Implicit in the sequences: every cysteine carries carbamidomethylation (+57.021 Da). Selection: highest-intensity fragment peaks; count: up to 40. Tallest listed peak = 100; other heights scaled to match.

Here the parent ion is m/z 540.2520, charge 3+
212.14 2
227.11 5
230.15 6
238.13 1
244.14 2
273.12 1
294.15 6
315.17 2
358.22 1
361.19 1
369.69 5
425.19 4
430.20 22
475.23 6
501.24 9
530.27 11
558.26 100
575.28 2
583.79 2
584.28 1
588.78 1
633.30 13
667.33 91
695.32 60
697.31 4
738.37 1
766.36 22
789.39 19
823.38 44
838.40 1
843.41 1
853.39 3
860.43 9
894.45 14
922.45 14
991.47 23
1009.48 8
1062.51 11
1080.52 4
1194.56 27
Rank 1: SRADAGHAGVSANMM[+15.9949]K
ID confidence: high
Other possibilities: SRADAGHAGVSANM[+15.9949]MK (very low)
The peaks do not settle the modification site.
Monoisotopic mass: 1617.7352 Da
Precursor error: -0.6 ppm
Share of listed intensity explained: 96%
Bonds covered: 12 of 15
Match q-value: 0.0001
Protein match: Spindlin-1 (SPIN1, Q9Y657)
Location: 13-28
Precursor neutral mass: 1617.734 Da
Annotation, taking the likeliest candidate:
* 227.11 = b2-NH3
* 230.15 = y2-CH4SO
* 244.14 = b2
* 273.12 = int(SAN)
* 294.15 = y2
* 315.17 = int(AGVS)
* 361.19 = y3-CH4SO
* 425.19 = y3
* 430.20 = b4
* 475.23 = y4-CH4SO
* 501.24 = b5
* 530.27 = a6
* 558.26 = b6
* 588.78 = b13-H2O++
* 633.30 = y6-CH4SO
* 667.33 = a7
* 695.32 = b7
* 766.36 = b8
* 789.39 = y8-CH4SO
* 823.38 = b9
* 853.39 = y8
* 860.43 = y9-CH4SO
* 894.45 = a10
* 922.45 = b10
* 991.47 = b11-H2O
* 1009.48 = b11
* 1062.51 = b12-H2O
* 1080.52 = b12
* 1194.56 = b13

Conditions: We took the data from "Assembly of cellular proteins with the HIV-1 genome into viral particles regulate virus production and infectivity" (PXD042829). The sample comes from Homo sapiens. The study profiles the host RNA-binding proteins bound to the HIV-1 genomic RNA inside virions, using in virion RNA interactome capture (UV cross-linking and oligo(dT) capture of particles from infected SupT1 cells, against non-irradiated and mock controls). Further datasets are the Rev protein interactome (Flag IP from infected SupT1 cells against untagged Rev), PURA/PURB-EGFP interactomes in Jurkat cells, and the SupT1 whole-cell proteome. The digest was prepared with trypsin. Acquisition was done on Q Exactive. Processing: isotope clusters collapsed and converted to charge 1; other peaks left as measured.